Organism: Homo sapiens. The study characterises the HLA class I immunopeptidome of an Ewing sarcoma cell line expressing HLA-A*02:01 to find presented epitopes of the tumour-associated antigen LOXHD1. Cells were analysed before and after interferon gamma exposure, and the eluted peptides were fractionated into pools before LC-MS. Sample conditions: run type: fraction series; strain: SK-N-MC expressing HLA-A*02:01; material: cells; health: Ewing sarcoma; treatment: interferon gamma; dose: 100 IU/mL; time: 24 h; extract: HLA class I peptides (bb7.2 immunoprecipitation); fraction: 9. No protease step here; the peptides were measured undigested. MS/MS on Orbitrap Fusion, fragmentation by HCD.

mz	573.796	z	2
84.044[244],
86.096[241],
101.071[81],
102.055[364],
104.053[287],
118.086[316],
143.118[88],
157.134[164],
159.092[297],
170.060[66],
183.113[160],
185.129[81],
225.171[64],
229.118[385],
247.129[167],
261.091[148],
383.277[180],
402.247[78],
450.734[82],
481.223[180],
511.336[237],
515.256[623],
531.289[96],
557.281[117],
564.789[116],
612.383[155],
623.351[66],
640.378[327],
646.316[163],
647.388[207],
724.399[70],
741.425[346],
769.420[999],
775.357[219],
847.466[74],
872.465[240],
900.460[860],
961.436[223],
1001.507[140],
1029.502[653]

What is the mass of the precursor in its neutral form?
Subtract 1.00728 from the m/z and multiply the result by 2: 1145.577 Da.

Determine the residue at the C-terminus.
Valine (V).

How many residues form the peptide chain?
Residue count: 9.

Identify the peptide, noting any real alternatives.
RLIQEEMEV
Chance of being right: 0.99

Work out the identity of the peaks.
| m/z | ion |
|---|---|
| 84.044 | imm(E-H2O) |
| 86.096 | imm(L/I) |
| 101.071 | imm(Q) |
| 102.055 | imm(E) |
| 104.053 | imm(M) |
| 118.086 | y1 |
| 229.118 | y2-H2O |
| 247.129 | y2 |
| 261.091 | int. EM |
| 383.277 | b3 |
| 450.734 | b7²⁺ |
| 511.336 | b4 |
| 515.256 | b8²⁺ |
| 564.789 | parent-H2O²⁺ |
| 612.383 | a5 |
| 623.351 | b5-NH3 |
| 640.378 | b5 |
| 741.425 | a6 |
| 769.420 | b6 |
| 872.465 | a7 |
| 900.460 | b7 |
| 1001.507 | a8 |
| 1029.502 | b8 |
Likely also present: ALWEDEGVRA/2 at m/z 573.28, with b2 185.129, y4 402.247, y5 531.289, y6 646.316, y7 775.357, y8 961.436